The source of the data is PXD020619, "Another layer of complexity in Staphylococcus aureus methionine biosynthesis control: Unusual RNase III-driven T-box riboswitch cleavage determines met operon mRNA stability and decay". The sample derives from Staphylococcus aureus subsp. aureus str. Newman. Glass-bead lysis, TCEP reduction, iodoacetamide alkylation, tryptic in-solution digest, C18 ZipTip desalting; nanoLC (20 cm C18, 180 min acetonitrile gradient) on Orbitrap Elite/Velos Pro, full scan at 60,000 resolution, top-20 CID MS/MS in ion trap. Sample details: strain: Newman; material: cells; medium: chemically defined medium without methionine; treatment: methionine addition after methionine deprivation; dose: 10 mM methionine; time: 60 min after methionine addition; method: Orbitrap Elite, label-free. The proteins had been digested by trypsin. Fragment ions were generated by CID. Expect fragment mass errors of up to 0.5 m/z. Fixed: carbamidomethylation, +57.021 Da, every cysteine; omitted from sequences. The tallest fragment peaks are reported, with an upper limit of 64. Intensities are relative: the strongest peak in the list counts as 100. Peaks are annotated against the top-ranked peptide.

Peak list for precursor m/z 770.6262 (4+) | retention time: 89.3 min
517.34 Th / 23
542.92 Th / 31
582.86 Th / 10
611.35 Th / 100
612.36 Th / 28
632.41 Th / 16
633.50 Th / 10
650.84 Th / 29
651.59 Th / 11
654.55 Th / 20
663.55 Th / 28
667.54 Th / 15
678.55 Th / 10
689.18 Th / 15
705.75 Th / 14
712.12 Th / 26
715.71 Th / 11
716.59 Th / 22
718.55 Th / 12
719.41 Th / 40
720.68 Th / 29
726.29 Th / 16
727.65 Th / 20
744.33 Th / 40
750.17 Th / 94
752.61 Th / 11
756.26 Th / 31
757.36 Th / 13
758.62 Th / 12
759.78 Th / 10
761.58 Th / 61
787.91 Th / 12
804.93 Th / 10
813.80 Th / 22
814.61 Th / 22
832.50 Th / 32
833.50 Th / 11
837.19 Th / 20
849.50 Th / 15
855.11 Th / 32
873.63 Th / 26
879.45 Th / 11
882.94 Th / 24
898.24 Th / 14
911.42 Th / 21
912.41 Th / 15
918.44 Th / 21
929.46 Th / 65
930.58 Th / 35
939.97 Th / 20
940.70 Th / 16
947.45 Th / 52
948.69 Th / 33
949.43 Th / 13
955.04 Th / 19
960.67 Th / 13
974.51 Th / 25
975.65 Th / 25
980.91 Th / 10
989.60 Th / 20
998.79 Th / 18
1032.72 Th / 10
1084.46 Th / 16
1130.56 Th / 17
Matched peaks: 517.34 -> y4, 632.41 -> y5 +D, 719.41 -> y6 +S, 832.50 -> y7 +I, 947.45 -> y8 +D, 678.55 -> y12 2+, 756.26 -> y21 3+, 1130.56 -> b10, 998.79 -> b19 2+, 855.11 -> b24 3+, 833.50 -> y7 isotope
Best candidate: SLQDKLENSN[+0.9840]GEHTAVATVHDISDTIQR - likely, 65%; or SLQDKLEN[+0.9840]SNGEHTAVATVHDISDTIQR - unlikely, 25%; or SLQ[+0.9840]DKLENSNGEHTAVATVHDISDTIQR - unlikely, 5%
The fragments leave the site open.
Source protein: ATP-dependent Clp protease ATP-binding subunit ClpL (clpL, Q99R88) | Neutral mass: 3078.476 Da